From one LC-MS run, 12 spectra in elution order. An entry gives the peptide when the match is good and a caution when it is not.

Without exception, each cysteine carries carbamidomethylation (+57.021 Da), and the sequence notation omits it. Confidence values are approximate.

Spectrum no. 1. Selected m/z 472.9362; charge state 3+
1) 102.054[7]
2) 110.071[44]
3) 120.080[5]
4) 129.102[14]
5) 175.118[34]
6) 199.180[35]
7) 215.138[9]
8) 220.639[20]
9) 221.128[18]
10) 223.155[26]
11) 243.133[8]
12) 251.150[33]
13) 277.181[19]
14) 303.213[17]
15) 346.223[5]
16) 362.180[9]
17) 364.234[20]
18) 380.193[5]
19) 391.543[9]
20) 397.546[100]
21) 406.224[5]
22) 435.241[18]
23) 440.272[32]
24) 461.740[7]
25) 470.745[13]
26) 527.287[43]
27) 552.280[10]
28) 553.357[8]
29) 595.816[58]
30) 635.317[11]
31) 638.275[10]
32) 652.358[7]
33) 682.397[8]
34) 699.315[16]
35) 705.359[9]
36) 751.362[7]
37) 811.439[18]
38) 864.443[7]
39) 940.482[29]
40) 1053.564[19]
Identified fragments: 102.054 Imm-E, 110.071 Imm-H, 175.118 y1, 199.180 a2, 215.138 internal LE-CO, 220.639 y3 2+, 223.155 internal LH-CO, 243.133 internal LE, 251.150 internal LH, 277.181 y4 2+, 303.213 y2, 346.223 b3-H2O, 362.180 internal HLE-H2O, 364.234 b3, 380.193 internal HLE, 397.546 y9 3+, 406.224 y6 2+, 435.241 y10 3+, 440.272 y3, 461.740 y7-H2O 2+, 470.745 y7 2+, 527.287 y8 2+, 553.357 y4, 595.816 y9 2+, 652.358 y10 2+, 682.397 y5, 811.439 y6, 864.443 b7, 940.482 y7, 1053.564 y8
Call: LLHLEEELHKR (0.99)
Bonds covered: 10 of 10
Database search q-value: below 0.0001

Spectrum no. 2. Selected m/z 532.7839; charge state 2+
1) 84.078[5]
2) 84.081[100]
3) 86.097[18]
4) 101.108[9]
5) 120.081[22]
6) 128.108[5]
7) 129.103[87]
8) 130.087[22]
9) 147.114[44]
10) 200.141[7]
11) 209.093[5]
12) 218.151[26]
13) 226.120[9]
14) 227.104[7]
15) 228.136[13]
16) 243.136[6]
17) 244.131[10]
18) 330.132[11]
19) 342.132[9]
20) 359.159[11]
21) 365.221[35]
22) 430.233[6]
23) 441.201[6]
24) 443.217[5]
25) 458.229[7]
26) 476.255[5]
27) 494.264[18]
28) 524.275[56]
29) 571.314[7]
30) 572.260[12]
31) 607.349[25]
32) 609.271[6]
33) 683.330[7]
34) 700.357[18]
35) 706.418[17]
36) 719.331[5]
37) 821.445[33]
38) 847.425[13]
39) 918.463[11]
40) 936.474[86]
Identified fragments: 84.081 Imm-K-NH3, 86.097 Imm-L/I, 101.108 a1, 120.081 Imm-F, 129.103 y1-H2O, 130.087 y1-NH3, 147.114 y1, 200.141 y2-H2O, 218.151 y2, 226.120 b2-H2O, 227.104 b2-NH3, 243.136 internal LE, 244.131 b2, 330.132 internal DDV, 342.132 b3-NH3, 359.159 b3, 365.221 y3, 430.233 a4, 441.201 b4-NH3, 443.217 internal DDVL, 458.229 b4, 476.255 y4-H2O, 494.264 y4, 524.275 p-NH3 2+, 571.314 b5, 607.349 y5, 683.330 b6-NH3, 700.357 b6, 706.418 y6, 821.445 y7, 847.425 b7, 918.463 b8, 936.474 y8
Call: KDDVLEFAK (0.99)
Bonds covered: 8 of 8
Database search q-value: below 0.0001

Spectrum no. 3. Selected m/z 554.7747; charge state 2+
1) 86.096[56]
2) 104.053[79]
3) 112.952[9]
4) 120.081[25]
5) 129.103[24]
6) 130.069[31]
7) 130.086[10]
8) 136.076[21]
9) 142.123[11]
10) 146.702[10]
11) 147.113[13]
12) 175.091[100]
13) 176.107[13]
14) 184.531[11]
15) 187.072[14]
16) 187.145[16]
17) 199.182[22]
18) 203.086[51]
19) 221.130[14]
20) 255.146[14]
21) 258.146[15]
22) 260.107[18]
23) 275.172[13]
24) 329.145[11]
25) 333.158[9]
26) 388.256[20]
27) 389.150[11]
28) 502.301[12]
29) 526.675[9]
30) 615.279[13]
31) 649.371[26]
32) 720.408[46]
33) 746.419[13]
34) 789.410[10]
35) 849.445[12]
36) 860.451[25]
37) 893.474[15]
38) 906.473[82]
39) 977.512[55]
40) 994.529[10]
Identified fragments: 86.096 Imm-L/I, 104.053 Imm-M, 120.081 Imm-F, 129.103 y1-H2O, 130.086 y1-NH3, 147.113 y1, 175.091 a2, 187.072 internal GE, 203.086 b2, 258.146 y2-NH3, 260.107 b3, 275.172 y2, 329.145 internal AGEA, 333.158 internal AFN, 388.256 y3, 389.150 b4, 502.301 y4, 649.371 y5, 720.408 y6, 849.445 y7, 906.473 y8, 977.512 y9
Call: MAGEAFNIQK (0.99)
Bonds covered: 9 of 9
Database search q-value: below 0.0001

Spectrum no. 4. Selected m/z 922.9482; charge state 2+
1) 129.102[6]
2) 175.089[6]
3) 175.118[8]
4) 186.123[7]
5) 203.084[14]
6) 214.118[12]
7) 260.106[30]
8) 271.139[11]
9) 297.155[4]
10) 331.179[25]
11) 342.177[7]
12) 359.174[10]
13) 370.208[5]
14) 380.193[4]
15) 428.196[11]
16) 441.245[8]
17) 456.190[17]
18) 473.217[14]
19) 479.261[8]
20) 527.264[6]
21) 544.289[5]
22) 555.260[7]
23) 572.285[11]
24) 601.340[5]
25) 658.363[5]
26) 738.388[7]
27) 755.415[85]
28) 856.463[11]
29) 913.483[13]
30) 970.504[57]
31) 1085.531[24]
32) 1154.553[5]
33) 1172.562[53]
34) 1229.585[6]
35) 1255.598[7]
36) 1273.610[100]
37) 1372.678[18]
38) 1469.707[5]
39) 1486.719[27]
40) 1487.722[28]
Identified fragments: 175.089 a2, 175.118 y1, 186.123 internal VN-CO, 203.084 b2, 214.118 internal VN, 260.106 b3, 271.139 internal GVN, 331.179 a4, 342.177 internal AGVN, 359.174 b4, 370.208 internal GVNV, 456.190 b5-NH3, 473.217 b5, 544.289 a6, 555.260 b6-NH3, 572.285 b6, 601.340 y6, 658.363 y7, 738.388 y8-NH3, 755.415 y8, 856.463 y9, 913.483 y10, 970.504 y11, 1085.531 y12, 1154.553 y13-H2O, 1172.562 y13, 1255.598 y14-H2O, 1273.610 y14, 1372.678 y15, 1469.707 y16-NH3, 1486.719 y16, 1487.722 y16 isotope
Call: MAGVNVTSDGGTPGGGAQIR (0.99)
Bonds covered: 14 of 19
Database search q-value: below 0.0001

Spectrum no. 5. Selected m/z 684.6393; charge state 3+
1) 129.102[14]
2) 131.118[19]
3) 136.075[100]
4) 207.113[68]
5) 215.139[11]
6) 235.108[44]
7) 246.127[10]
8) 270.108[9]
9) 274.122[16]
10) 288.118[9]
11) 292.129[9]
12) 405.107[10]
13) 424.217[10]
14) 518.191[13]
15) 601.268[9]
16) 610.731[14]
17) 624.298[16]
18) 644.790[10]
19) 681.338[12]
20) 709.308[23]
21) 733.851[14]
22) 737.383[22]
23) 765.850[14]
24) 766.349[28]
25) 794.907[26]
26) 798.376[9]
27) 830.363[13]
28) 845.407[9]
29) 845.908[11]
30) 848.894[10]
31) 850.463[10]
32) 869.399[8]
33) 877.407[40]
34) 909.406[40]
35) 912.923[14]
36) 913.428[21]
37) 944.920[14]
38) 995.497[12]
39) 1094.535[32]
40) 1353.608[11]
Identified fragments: 136.075 Imm-Y, 207.113 a2, 235.108 b2, 270.108 internal GTE-H2O, 274.122 b3-H2O, 288.118 internal GTE, 292.129 b3, 644.790 y10 2+, 681.338 y5-CH4SO, 709.308 y11 2+, 733.851 y12-CH4SO 2+, 765.850 y12 2+, 798.376 y13-CH4SO 2+, 830.363 y13 2+, 877.407 y15-CH4SO 2+, 909.406 y15 2+, 912.923 y16-CH4SO 2+, 913.428 y16-CH4SO 2+ isotope, 944.920 y16 2+, 995.497 y8-CH4SO, 1353.608 y11-CH4SO
Call: YAGTEIENDGEKYLM[Oxidation]M[Oxidation]R (0.90)
Bonds covered: 7 of 16
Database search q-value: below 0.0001
Likely interfering peptide: LCDEIIAENYK (2+, m/z 684.33): 424.217 y3, 518.191 b4, 624.298 y5, 737.383 y6, 850.463 y7, 1094.535 y9

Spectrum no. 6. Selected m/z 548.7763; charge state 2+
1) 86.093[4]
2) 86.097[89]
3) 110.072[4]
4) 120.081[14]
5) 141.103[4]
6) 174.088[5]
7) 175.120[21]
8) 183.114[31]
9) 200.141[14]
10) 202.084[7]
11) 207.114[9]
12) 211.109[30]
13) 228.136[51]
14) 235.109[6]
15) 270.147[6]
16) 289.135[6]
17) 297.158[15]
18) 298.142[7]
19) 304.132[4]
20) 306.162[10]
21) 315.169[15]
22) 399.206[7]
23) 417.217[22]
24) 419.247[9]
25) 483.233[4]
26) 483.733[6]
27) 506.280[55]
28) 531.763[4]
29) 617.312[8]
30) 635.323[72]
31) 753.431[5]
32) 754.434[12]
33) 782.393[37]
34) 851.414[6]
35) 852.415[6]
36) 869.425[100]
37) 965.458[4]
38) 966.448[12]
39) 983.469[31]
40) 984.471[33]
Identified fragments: 86.097 Imm-L/I, 120.081 Imm-F, 174.088 internal NS-CO, 175.120 y1, 200.141 a2, 202.084 internal NS, 207.114 internal SF-CO, 211.109 b2-NH3, 228.136 b2, 235.109 internal SF, 289.135 y2-NH3, 297.158 b3-H2O, 298.142 b3-NH3, 306.162 y2, 315.169 b3, 419.247 y3, 483.233 y8-H2O 2+, 506.280 y4, 617.312 y5-H2O, 635.323 y5, 782.393 y6, 851.414 y7-H2O, 852.415 y7-H2O isotope, 869.425 y7, 965.458 y8-H2O, 966.448 y8-NH3, 983.469 y8, 984.471 y8 isotope
Call: LNSFESLMR (0.99)
Bonds covered: 8 of 8
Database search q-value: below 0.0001

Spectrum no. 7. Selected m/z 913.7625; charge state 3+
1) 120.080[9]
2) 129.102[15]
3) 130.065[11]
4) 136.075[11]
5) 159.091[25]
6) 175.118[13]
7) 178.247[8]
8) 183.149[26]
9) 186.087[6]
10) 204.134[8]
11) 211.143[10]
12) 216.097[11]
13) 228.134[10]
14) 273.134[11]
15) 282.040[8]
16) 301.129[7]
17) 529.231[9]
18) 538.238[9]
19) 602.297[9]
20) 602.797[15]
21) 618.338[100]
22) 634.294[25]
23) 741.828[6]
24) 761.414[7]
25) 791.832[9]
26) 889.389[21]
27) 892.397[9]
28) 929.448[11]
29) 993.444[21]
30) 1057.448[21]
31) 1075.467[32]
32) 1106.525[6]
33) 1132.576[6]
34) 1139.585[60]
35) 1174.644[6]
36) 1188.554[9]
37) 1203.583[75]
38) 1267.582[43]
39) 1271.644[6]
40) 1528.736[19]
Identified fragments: 159.091 Imm-W, 175.118 y1, 183.149 internal PI-CO, 186.087 internal AGG, 211.143 internal PI, 216.097 b2, 228.134 internal NI, 529.231 y8 2+, 538.238 b9 2+, 602.297 y10-CH4SO 2+, 634.294 y10 2+, 889.389 b8, 892.397 y7-CH4SO, 993.444 y8-CH4SO, 1057.448 y8, 1075.467 b9, 1106.525 y9-CH4SO, 1188.554 b10, 1203.583 y10-CH4SO, 1267.582 y10
Call: NTTEKAEDWIAGGVPITM[Oxidation]M[Oxidation]MNIER (0.35) or NTTEKAEDWIAGGVPITM[Oxidation]MM[Oxidation]NIER (0.30) or NTTEKAEDWIAGGVPITMM[Oxidation]M[Oxidation]NIER (0.25)

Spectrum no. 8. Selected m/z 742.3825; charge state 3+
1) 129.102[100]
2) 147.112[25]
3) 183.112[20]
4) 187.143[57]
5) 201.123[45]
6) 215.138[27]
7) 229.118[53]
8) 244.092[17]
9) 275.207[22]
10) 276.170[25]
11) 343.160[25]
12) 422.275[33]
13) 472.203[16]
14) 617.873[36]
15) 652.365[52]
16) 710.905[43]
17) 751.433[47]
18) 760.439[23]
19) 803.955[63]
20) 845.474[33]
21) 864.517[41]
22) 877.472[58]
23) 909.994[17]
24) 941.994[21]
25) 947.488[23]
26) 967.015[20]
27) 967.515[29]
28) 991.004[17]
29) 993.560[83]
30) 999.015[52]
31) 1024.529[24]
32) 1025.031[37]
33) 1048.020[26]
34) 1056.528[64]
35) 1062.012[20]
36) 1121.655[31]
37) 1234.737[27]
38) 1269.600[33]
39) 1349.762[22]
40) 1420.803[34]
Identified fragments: 129.102 y1-H2O, 147.112 y1, 201.123 a2, 229.118 b2, 244.092 internal NE, 275.207 y2, 276.170 internal FK, 343.160 b3, 422.275 y3, 472.203 b4, 617.873 y10 2+, 652.365 y5, 710.905 y12 2+, 751.433 y6, 760.439 y13 2+, 803.955 y14 2+, 845.474 y15-CH4SO 2+, 864.517 y7, 877.472 y15 2+, 909.994 y16-CH4SO 2+, 941.994 y16 2+, 967.015 y17-CH4SO 2+, 967.515 y17-CH4SO 2+ isotope, 993.560 y8, 999.015 y17 2+, 1024.529 y18-CH4SO 2+, 1025.031 y18-CH4SO 2+ isotope, 1048.020 y18-NH3 2+, 1056.528 y18 2+, 1121.655 y9, 1234.737 y10, 1349.762 y11, 1420.803 y12
Call: LDNEM[Oxidation]SVADLKELVTEFKK (0.99)
Bonds covered: 17 of 18
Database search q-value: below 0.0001

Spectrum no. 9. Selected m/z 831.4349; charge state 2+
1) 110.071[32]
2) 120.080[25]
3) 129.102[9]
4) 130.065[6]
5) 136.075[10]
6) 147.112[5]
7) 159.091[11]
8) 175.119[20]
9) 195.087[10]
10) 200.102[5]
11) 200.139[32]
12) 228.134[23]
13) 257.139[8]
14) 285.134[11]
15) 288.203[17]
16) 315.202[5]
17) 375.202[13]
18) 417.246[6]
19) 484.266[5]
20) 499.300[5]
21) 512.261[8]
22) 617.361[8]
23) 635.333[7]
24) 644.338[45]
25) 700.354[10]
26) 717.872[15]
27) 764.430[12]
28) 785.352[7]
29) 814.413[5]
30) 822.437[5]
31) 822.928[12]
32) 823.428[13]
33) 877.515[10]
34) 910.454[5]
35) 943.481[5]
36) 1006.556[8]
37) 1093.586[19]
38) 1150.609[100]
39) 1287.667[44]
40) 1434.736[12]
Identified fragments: 110.071 Imm-H, 120.080 Imm-F, 175.119 y1, 195.087 internal HG, 200.139 a2, 228.134 b2, 257.139 internal FH-CO, 285.134 internal FH, 288.203 y2, 375.202 b3, 417.246 y3, 484.266 a4, 512.261 b4, 617.361 y5, 635.333 y11-H2O 2+, 644.338 y11 2+, 717.872 y12 2+, 764.430 y6, 785.352 b7, 822.437 p-H2O 2+, 822.928 p-NH3 2+, 823.428 p-NH3 2+ isotope, 877.515 y7, 1006.556 y8, 1093.586 y9, 1150.609 y10, 1287.667 y11, 1434.736 y12
Call: NLFHGSELFSIELR (0.99)
Bonds covered: 11 of 13
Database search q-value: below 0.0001

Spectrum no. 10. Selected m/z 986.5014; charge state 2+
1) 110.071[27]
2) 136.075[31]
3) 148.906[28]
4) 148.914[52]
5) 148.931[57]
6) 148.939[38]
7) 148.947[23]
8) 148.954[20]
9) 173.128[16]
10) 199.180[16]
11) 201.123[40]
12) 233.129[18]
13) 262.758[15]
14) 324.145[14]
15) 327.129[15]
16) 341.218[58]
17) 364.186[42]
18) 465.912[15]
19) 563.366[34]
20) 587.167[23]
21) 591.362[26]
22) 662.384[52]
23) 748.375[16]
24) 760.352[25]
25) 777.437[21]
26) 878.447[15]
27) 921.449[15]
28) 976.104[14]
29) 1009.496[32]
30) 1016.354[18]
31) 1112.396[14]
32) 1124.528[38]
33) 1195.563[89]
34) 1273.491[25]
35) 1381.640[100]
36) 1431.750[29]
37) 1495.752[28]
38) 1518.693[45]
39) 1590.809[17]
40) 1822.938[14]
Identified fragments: 110.071 Imm-H, 173.128 internal SL-CO, 199.180 a2, 201.123 internal SL, 324.145 internal HW, 341.218 b3, 563.366 a5, 591.362 b5, 662.384 y6, 777.437 b6, 878.447 y8, 921.449 y16-NH3 2+, 1009.496 y9, 1124.528 y10, 1195.563 y11, 1381.640 y12, 1518.693 y13
Call: LINLHWADMTDSSSLIR (0.99)
Bonds covered: 8 of 16
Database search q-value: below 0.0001

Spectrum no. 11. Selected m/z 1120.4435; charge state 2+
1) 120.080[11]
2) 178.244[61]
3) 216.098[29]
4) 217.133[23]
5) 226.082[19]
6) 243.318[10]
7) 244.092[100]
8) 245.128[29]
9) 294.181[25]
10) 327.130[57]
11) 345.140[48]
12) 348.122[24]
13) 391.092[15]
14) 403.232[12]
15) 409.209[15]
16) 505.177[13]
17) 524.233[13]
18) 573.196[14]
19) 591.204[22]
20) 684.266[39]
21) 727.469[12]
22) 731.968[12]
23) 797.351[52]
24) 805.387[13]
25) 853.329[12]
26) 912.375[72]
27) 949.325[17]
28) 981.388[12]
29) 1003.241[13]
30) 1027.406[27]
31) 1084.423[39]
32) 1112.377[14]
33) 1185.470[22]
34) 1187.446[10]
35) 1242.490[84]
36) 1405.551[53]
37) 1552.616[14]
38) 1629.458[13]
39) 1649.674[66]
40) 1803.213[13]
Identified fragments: 120.080 Imm-F, 216.098 a2, 217.133 internal PF-CO, 226.082 b2-H2O, 244.092 b2, 245.128 internal PF, 294.181 y2, 327.130 b3-H2O, 345.140 b3, 348.122 internal TMD, 391.092 internal CDD, 409.209 y3, 524.233 y4, 573.196 b5-H2O, 591.204 b5, 684.266 y5, 797.351 y6, 912.375 y7, 1027.406 y8, 1084.423 y9, 1185.470 y10, 1242.490 y11, 1405.551 y12, 1552.616 y13, 1649.674 y14
Call: NETMDPFYGTGDDICDDFK (0.99)
Bonds covered: 15 of 18
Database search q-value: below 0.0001

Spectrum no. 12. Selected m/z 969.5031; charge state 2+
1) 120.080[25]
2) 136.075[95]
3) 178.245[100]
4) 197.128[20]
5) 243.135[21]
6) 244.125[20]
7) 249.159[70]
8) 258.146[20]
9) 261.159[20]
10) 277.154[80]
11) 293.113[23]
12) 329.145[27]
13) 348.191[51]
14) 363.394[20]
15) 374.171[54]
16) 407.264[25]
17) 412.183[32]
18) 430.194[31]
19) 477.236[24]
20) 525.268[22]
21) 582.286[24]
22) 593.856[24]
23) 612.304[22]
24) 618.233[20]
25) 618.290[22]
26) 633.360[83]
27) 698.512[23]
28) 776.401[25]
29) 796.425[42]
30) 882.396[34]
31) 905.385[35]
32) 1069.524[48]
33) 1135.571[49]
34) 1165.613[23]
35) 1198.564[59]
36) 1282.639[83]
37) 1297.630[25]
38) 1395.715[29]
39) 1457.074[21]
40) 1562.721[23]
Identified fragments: 120.080 Imm-F, 136.075 Imm-Y, 329.145 b3, 412.183 b4-H2O, 430.194 b4, 525.268 b5-H2O, 582.286 y5, 796.425 y15-H2O 2+, 1135.571 y11, 1282.639 y12, 1395.715 y13
Call: DVNTLIFPNLASANSAYK (0.90)
Bonds covered: 6 of 17
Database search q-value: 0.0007

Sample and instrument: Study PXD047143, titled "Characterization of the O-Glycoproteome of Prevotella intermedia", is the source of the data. The sample material stems from Prevotella intermedia ATCC 25611 = DSM 20706. The sample: strain: ATCC 25611. The proteins underwent trypsin digestion. The spectra were recorded on Orbitrap Fusion Lumos.